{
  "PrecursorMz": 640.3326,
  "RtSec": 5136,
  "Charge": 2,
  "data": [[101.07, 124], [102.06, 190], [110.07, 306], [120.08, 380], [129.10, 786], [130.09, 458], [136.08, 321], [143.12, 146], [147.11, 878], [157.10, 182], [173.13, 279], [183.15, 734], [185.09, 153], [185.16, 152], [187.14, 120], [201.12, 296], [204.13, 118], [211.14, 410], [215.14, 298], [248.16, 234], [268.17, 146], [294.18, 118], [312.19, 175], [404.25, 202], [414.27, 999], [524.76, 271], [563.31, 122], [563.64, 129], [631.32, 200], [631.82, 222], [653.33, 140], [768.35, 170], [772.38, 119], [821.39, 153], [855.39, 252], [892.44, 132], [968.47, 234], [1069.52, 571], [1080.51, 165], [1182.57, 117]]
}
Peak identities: 147.11 y1; 653.33 y5; 768.35 y6; 855.39 y7; 968.47 y8; 1069.52 y9; 211.14 b2; 312.19 b3; 129.10 y1-H2O; 130.09 y1-NH3; 294.18 b3-H2O; 772.38 b7-H2O; 183.15 a2; 631.82 precursor-NH3^2; 173.13 int LS-CO; 187.14 int LT-CO; 201.12 int LS; 215.14 int LT; 101.07 Q immonium; 136.08 Y immonium
Shortlist: {"PLTLSN[Deamidated]YQTNK": "favoured, 80%", "PLTLSNYQTN[Deamidated]K": "outside chance, 15%"}
Positional isomers that this scan does not fully resolve.
Protein match: Cystatin-B (CSTB, P04080); Location: 79-89; Species: Homo sapiens

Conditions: This one is from Homo sapiens. Sample details: method: Q Exactive, LC-MS/MS. The peptides result from digestion with trypsin. Fragmentation used: HCD.